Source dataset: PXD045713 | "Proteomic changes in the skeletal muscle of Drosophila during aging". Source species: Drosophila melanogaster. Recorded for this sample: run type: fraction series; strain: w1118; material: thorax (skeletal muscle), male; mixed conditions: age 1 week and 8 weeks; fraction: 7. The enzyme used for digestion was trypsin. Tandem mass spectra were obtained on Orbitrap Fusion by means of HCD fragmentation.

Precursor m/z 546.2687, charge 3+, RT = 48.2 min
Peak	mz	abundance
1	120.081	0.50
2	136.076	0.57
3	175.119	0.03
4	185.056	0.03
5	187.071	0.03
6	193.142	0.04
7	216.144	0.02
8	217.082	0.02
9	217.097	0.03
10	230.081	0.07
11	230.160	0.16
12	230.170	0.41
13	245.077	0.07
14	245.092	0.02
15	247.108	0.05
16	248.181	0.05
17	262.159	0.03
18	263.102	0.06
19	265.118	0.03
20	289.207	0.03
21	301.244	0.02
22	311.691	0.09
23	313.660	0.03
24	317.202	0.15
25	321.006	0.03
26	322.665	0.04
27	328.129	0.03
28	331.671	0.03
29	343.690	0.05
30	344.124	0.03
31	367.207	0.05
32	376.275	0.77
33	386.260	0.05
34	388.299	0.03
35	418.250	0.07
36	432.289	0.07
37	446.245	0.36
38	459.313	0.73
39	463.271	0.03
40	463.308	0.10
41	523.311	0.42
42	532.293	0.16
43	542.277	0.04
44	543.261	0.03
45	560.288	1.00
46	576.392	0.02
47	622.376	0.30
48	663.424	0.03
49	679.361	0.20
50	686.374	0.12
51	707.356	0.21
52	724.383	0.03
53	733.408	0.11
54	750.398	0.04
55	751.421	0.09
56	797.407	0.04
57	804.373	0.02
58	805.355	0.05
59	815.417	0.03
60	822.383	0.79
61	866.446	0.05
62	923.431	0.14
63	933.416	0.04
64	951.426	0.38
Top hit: [TMT6plex]-SENFDEYM[Oxidation]K[TMT6plex]
Confidence: 0.99
Modified residues: a TMT 6/10/11-plex tag on the N-terminus, oxidation on M8 and a TMT 6/10/11-plex tag on K9
Chemical formula: C66[13C]8H111N13[15N]2O24S
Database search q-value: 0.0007
Source protein: Fatty acid-binding protein, muscle (fabp, Q8INK3)
Residues: 13-21
Protein's organism: Drosophila melanogaster
Stretches of unproven order: none
Fragment ions:
* 376.275 = y1
* 523.311 = y2
* 262.159 = y2^2
* 686.374 = y3
* 343.690 = y3^2
* 815.417 = y4
* 317.202 = b1
* 446.245 = b2
* 560.288 = b3
* 707.356 = b4
* 822.383 = b5
* 951.426 = b6
* 459.313 = y2-CH4SO
* 230.160 = y2-CH4SO^2
* 622.376 = y3-CH4SO
* 311.691 = y3-CH4SO^2
* 751.421 = y4-CH4SO
* 797.407 = y4-H2O
* 866.446 = y5-CH4SO
* 542.277 = b3-H2O
* 543.261 = b3-NH3
* 804.373 = b5-H2O
* 805.355 = b5-NH3
* 933.416 = b6-H2O
* 289.207 = a1
* 418.250 = a2
* 532.293 = a3
* 679.361 = a4
* 923.431 = a6
* 217.082 = internal-DE-CO
* 245.077 = internal-DE
* 263.102 = internal-FD
* 120.081 = immonium F
* 136.076 = immonium Y
* 230.170 = cleaved tag